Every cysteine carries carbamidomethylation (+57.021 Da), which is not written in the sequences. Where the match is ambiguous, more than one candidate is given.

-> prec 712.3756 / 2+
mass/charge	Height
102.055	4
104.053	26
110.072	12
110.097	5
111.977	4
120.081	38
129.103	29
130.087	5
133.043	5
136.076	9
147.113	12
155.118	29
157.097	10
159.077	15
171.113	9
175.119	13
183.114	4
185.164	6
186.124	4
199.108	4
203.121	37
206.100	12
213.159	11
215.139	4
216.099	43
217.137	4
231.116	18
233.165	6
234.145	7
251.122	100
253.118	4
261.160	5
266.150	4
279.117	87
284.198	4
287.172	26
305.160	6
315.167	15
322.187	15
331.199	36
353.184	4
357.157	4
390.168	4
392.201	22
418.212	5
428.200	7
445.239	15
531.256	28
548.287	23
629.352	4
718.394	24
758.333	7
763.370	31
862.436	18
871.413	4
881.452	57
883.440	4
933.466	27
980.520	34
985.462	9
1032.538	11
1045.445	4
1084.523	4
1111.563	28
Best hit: MFIVAVGNFNPSK
Estimated probability: 99%
Precursor error: +2.6 ppm
Share of listed intensity explained: 51%
Bond coverage: 10 of 12
Measured neutral mass: 1422.737 Da
Order taken from the database: M1-F2, N8-F9
Fragment matches: {"104.053": "immonium M", "120.081": "immonium F", "129.103": "y1-H2O", "130.087": "y1-NH3", "147.113": "y1", "157.097": "internal VG", "171.113": "internal VA", "185.164": "internal IV-CO", "213.159": "internal IV", "233.165": "internal FI-CO", "234.145": "y2", "251.122": "a2", "261.160": "internal FI", "279.117": "b2", "284.198": "internal IVA", "331.199": "y3", "392.201": "b3", "445.239": "y4", "718.394": "b7", "763.370": "y7", "862.436": "y8", "933.466": "y9", "1032.538": "y10"}
Likely also present: TGGVMVYGIPEFR, charge 2, m/z 713.36; its peaks: b2 159.077, y1 175.119, b3 216.099, b4 315.167, y2 322.187, y7 881.452, y8 980.520, y9 1111.563

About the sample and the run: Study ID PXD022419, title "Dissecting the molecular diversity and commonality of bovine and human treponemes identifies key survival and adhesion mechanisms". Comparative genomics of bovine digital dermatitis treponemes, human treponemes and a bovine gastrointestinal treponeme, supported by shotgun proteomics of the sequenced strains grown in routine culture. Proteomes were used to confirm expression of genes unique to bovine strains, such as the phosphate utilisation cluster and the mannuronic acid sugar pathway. Sample conditions: organism: Treponema pedis; material: cell pellet. Cleaved with trypsin. The instrument was Q Exactive.